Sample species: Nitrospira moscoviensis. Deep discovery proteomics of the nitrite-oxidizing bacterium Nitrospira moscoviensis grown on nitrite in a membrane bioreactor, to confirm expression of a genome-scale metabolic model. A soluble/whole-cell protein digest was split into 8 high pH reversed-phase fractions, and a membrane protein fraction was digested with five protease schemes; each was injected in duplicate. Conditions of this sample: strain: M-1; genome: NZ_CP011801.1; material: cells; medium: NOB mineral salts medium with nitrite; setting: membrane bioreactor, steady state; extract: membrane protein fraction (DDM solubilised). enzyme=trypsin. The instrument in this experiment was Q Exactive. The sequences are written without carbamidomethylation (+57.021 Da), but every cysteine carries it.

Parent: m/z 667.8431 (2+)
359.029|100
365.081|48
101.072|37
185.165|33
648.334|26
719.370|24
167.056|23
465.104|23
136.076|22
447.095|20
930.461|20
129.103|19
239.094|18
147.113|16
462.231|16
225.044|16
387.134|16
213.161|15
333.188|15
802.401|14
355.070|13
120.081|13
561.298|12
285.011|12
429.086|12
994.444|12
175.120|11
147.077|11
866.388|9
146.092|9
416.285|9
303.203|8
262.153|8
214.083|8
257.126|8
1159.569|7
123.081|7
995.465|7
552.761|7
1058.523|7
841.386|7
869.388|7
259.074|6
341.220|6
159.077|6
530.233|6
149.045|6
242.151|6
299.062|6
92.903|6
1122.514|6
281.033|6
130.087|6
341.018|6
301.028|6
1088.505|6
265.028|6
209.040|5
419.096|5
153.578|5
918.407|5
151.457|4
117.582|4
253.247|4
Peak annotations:
101.072 → imm(Q)
185.165 → a2+
648.334 → y6+
719.370 → y7+
930.461 → y9-CH4SO+
462.231 → y4+
213.161 → b2+
333.188 → y3+
802.401 → y8-CH4SO+
561.298 → y5+
175.120 → y1+
262.153 → y2+
552.761 → y10-H2O++
1058.523 → y10-CH4SO+
341.220 → b3+
1122.514 → y10+
Top candidate: VLQQM(+15.99)ASVEASR
ID confidence: 0.99
PTMs: oxidation on M5; Theoretical neutral mass: 1333.6660 Da; Intensity explained: 30%; Bonds covered: 9 of 11; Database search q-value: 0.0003; From protein: histidine kinase (NITMOv2_4036, A0A0K2GHJ7); Protein positions: 99-110